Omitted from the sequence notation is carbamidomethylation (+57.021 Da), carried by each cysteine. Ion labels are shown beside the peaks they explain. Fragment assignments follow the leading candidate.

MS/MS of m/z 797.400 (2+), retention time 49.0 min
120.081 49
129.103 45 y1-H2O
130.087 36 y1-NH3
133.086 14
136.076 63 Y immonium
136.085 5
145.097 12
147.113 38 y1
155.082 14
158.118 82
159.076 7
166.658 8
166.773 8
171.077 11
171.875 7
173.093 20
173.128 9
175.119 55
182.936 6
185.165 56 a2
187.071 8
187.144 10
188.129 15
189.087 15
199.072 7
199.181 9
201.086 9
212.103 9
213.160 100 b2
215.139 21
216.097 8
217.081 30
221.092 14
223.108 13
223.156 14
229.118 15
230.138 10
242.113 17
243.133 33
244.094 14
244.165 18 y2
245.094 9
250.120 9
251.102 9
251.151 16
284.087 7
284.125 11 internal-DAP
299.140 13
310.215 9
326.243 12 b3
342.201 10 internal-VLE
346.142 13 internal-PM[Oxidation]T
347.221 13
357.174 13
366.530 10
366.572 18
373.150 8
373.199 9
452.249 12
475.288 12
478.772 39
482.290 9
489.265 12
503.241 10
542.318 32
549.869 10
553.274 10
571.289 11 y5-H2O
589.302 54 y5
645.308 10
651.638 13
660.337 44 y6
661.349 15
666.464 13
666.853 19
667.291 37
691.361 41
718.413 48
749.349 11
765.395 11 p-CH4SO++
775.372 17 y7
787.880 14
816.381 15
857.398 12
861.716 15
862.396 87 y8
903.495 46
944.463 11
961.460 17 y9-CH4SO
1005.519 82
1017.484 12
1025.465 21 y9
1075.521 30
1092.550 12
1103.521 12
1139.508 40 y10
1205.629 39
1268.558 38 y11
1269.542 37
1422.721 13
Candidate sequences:
  LVLENYSDAPM[Oxidation]TPK [99%]
Chemical formula: C70H112N16O24S
Theoretical neutral mass: 1592.7756 Da
From protein: Polycomb group protein ASXL1 (ASXL1, Q8IXJ9)
Measured neutral mass: 1592.785 Da

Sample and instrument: Biological source: Homo sapiens. Sample details: run type: fraction series; strain: HEK293; material: cells; dose: 25 µg peptide; fraction: 02. Digestion protease: trypsin. The experiment used HCD for fragmentation.